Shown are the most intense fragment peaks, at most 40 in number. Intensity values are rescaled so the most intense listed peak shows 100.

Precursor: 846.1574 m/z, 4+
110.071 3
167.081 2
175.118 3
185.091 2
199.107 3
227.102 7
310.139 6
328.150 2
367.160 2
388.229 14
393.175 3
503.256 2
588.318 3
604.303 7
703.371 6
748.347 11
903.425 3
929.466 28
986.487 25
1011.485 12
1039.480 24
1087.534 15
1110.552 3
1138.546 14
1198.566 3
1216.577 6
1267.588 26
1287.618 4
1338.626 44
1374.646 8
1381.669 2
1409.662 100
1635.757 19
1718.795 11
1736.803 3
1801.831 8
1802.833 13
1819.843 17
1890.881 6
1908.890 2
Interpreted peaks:
y1 +R 175.12
y4 +AAA 388.23
y5 +D 503.26
y6 +T 604.30
y7 +V 703.37
y9 +PE 929.47
y10 +G 986.49
y11 +T 1087.53
y12 +E 1216.58
y13 +A 1287.62
y14 +S 1374.65
b4 588.32
b5 +C(+57.02) 748.35
b8 +PGH 1039.48
b9 +V 1138.55
b10 +E 1267.59
b11 +A 1338.63
b12 +A 1409.66
b14 +PE 1635.76
b15 +T 1736.80
b17 +TA 1908.89
b22^2 1198.57
b15-H2O 1718.80
b16-H2O 1819.84
b17-H2O 1890.88
a8 1011.49
a9 1110.55
a12 1381.67
int PE-CO 199.11
int PE 227.10
int PET-H2O 310.14
int PET 328.15
immonium H 110.07
Proposed peptides:
* (+229.16)-EASAC(+57.02)PGHVEAAPETTAVSAETGPEVTDAAAR | very high, 99%
Modified residues: a TMT 6/10/11-plex tag on the N-terminus and carbamidomethylation on C5 | Calculated monoisotopic mass: 3380.5993 Da | Precursor error: +0.3 ppm | Share of listed intensity explained: 93% | Bond coverage: 21 of 31 | Taxon: Homo sapiens | Observed mass: 3380.600 Da | Order taken from the database: E1-A4, P6-H8, P13-E14, T16-A17, P24-E25

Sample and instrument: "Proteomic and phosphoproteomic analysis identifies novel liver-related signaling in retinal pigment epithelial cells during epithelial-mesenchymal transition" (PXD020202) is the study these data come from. The sample was obtained from Homo sapiens. Conditions of this sample: strain: hiPSC-derived retinal pigment epithelium (from IMR-90 fibroblast iPSCs); material: cells. Peptides were generated by digestion with trypsin. Instrument | Q Exactive. Note that fragments of known charge are reported as if singly charged.